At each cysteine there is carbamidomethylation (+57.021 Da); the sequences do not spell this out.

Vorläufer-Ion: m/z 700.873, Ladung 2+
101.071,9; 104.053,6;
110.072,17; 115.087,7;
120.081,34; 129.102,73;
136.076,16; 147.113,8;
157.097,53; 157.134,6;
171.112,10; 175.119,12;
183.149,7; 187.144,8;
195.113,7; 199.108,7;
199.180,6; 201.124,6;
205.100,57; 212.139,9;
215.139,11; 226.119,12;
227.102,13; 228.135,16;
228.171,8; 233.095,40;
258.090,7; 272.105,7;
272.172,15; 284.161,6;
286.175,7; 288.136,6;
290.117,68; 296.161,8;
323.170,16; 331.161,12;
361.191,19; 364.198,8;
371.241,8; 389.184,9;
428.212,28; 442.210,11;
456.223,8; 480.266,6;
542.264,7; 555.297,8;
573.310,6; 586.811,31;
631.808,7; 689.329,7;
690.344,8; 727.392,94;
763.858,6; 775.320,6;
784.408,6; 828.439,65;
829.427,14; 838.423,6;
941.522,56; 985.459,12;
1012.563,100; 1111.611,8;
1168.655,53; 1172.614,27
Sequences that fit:
#1 TMGVALTPCVVPR 99%
Modified residues: only the fixed ones; Explained intensity: 68%; Cleavages seen: 9 of 12; Source protein: phosphoenolpyruvate--glycerone phosphotransferase (ANACAC_02145, B0MFP6); Species: Anaerostipes caccae; Order not fixed by the main ion series: T1-M2, P8-V10
Fragment ions: 1012.563 [y9], 727.392 [y6], 129.102 [internal-GV-CO], 290.117 [b3], 828.439 [y7], 205.100 [a2], 941.522 [y8], 157.097 [internal-GV], 1168.655 [y11], 233.095 [b2], 361.191 [a4], 228.135 [internal-GVA], 272.172 [y2], 175.119 [y1], 215.139 [internal-LT], 442.210 [b5-H2O], 171.112 [internal-VA], 389.184 [b4], 187.144 [internal-LT-CO], 371.241 [y3], 364.198 [y6 2+], 555.297 [b6-H2O], 272.105 [b3-H2O], 258.090 [internal-PC], 199.108 [internal-TP], 286.175 [internal-ALT], 573.310 [b6], 288.136 [internal-MGV], 104.053 [imm(M)]

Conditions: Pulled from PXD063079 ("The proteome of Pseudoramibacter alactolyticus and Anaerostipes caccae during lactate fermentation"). Species listed for the study: Anaerostipes caccae and Pseudoramibacter alactolyticus. Sample conditions: material: cells; time: mid-exponential phase. Digestion was done with trypsin. Recorded with HCD fragmentation (instrument: Q Exactive).